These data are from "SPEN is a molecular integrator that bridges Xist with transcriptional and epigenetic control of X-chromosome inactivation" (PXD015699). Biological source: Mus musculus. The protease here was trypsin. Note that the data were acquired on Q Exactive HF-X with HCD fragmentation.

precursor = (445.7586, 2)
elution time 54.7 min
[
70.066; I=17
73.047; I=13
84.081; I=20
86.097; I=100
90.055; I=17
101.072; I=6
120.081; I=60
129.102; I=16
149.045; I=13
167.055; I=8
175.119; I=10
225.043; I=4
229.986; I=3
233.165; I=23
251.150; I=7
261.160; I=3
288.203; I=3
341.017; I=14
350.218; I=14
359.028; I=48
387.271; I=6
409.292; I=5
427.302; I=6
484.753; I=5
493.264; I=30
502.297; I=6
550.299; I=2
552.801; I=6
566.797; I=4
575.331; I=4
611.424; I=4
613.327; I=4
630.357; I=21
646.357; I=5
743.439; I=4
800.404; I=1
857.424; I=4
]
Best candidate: FLQDVLR 0.99
PTMs: none; Molecular formula: C41H67N11O11; Precursor mass error: +0.6 ppm; Explained intensity: 47%; Cleavages seen: 6 of 6; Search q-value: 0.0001; Precursor neutral mass: 889.503 Da; Order not fixed by the main ion series: none
Peak identities: 86.097 immonium L/I; 120.081 immonium F; 233.165 a2; 630.357 y5; 175.119 y1; 101.072 immonium Q; 502.297 y4; 387.271 y3; 613.327 y5-NH3; 743.439 y6; 261.160 b2; 288.203 y2